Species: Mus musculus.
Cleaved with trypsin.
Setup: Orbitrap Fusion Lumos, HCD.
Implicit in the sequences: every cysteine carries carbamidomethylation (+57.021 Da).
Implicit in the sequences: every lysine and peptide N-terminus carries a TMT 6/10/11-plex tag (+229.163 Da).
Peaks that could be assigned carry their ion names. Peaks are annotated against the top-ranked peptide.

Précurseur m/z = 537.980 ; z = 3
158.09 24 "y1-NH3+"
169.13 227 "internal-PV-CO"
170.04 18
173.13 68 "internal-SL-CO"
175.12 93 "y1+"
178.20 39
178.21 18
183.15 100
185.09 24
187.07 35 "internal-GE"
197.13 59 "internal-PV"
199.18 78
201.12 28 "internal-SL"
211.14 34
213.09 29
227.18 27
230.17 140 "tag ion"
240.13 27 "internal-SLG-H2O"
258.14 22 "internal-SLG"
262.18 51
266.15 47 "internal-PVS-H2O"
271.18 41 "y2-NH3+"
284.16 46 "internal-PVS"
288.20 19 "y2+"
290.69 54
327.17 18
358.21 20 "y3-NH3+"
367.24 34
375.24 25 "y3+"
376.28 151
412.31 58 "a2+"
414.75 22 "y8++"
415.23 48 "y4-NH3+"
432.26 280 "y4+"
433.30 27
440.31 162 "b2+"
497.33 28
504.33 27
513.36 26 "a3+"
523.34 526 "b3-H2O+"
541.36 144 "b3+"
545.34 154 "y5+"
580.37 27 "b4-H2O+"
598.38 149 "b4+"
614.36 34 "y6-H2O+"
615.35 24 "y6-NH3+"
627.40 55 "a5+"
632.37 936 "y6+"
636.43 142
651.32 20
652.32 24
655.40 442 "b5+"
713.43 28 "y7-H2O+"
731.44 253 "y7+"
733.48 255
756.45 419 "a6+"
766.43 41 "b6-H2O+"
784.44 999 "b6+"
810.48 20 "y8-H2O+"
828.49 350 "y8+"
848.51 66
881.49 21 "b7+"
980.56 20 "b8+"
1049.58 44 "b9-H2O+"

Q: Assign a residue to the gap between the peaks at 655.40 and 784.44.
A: Peak-to-peak difference 129.04; matches glutamate (E), residue mass 129.04.

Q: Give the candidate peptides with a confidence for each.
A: PLTGGEPVSLGSLR
How sure: secure

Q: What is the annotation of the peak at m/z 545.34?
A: The ion y5+ accounts for m/z 545.34: the last 5 residues (LGSLR), charge 1+.

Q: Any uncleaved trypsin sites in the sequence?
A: There are none.

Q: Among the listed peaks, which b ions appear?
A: b2, b3, b4, b5, b6, b7 and b8.